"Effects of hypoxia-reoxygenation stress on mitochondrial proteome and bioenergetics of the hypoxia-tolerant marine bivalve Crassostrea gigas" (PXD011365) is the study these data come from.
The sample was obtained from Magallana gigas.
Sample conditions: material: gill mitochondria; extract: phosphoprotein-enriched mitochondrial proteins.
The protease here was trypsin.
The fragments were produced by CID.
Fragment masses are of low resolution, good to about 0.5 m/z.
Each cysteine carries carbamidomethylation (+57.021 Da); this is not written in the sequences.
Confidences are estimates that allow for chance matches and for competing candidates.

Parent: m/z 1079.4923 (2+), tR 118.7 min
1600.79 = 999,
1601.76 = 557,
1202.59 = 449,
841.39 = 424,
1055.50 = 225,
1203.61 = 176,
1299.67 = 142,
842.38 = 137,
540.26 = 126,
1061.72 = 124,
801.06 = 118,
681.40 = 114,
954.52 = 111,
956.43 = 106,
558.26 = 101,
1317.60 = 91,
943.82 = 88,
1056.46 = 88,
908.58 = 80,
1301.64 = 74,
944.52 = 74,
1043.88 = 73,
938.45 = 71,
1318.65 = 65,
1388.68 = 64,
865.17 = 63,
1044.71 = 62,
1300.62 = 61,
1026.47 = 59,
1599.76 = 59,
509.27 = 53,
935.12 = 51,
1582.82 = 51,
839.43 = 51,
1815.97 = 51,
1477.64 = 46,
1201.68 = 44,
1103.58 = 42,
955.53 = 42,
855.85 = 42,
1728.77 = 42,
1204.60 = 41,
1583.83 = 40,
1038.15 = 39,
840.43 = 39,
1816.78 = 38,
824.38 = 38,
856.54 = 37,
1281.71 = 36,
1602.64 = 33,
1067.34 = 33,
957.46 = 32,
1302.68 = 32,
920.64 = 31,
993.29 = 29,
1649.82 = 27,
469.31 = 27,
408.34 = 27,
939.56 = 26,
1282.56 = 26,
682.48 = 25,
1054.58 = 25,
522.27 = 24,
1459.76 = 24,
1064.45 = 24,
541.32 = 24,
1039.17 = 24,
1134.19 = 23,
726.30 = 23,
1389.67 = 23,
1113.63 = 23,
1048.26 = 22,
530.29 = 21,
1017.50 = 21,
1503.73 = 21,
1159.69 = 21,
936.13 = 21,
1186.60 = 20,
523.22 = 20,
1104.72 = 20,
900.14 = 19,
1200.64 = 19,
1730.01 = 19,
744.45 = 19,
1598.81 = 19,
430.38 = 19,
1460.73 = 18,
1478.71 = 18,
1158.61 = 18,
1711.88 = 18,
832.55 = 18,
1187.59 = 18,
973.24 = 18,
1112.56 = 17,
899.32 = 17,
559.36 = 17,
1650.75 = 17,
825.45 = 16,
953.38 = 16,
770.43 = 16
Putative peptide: DGVASQPDSVFTICGDTFNK
Probability: 99%
Molecular formula: C92H140N24O34S | Monoisotopic mass: 2156.9684 Da | Error: +0.7 ppm | Matched intensity: 76% | Bonds covered: 14 of 19 | Neutral mass: 2156.970 Da
Fragment annotation: 1600.79 y14 | 1601.76 y14 isotope | 1202.59 y10 | 841.39 y7 | 1055.50 y9 | 1203.61 y10 isotope | 1299.67 b13-H2O | 842.38 y7 isotope | 540.26 b6-H2O | 801.06 y14 2+ | 681.40 y6 | 954.52 y8 | 956.43 b10 | 558.26 b6 | 1317.60 b13 | 943.82 y17 2+ | 1056.46 y9 isotope | 908.58 y16 2+ | 1301.64 y11 | 938.45 b10-H2O | 1318.65 b13 isotope | 1388.68 y12 | 509.27 y4 | 1582.82 y14-H2O | 839.43 b9-H2O | 1815.97 y16 | 1477.64 b14 | 1103.58 b11 | 955.53 y8 isotope | 1728.77 y15 | 1204.60 b12 | 1816.78 y16 isotope | 824.38 y7-NH3 | 957.46 b10 isotope | 1302.68 y11 isotope | 1649.82 b16 | 408.34 y3 | 682.48 y6 isotope | 1459.76 b14-H2O | 1389.67 y12 isotope | 530.29 a6 | 1503.73 y13 | 1186.60 b12-H2O | 1104.72 b11 isotope | 1478.71 b14 isotope | 559.36 b6 isotope | 1650.75 b16 isotope | 825.45 y7-NH3 isotope